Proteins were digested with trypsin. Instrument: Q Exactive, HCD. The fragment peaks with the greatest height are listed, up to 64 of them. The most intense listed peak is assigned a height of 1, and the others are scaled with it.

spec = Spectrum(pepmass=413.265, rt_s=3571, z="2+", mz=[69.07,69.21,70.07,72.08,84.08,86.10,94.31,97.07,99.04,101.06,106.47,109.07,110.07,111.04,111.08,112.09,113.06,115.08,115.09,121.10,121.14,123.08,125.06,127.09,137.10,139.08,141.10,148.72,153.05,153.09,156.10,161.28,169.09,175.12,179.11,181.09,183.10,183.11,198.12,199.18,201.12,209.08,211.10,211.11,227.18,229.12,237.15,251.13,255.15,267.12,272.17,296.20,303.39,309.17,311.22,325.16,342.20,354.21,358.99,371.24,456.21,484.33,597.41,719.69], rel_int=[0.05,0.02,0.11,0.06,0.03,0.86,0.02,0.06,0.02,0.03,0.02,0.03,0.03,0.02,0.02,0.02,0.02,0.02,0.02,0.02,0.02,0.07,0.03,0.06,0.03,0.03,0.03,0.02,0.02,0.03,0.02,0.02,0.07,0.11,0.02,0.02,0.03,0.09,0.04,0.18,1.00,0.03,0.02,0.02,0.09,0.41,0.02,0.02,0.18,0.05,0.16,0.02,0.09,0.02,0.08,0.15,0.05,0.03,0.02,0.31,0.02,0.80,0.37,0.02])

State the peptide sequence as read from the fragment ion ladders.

At charge 2+, a precursor m/z of 413.265 gives a neutral mass of 824.515 Da.

Starting from water plus a proton (19.018), the y series reads from the C-terminus:
y1 175.12: +156.10 = R
y2 272.17: +97.05 = P
y3 371.24: +99.07 = V
y4 484.33: +113.09 = L/I
y5 597.41: +113.08 = L/I
Last y -> MH+ (whole peptide): 228.11 = a gap consistent with D + L/I, or E + V, or M + P

b series, read from the N-terminus, starting from a proton (1.007):
b2 229.12: +228.11 = a gap consistent with D + L/I, or E + V, or M + P
b3 342.20: +113.08 = L/I

The steps fix {228.11}LLVPR, where a mass stands for residues that they leave open. L is written for L/I.

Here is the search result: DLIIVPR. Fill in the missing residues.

228.11 Da is DL, whose residues add up to 228.111.
Whole peptide: calculated 824.512 Da, measured 824.515.

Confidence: secure
Peak assignments: y1 = 175.12; y2 = 272.17; y3 = 371.24; y4 = 484.33; y5 = 597.41; b2 = 229.12; b3 = 342.20; y2-NH3 = 255.15; y3-NH3 = 354.21; b2-H2O = 211.11; a2 = 201.12; internal LI-CO = 199.18; internal LI = 227.18; imm(P) = 70.07; imm(V) = 72.08; imm(L/I) = 86.10; imm(R-NH3) = 112.09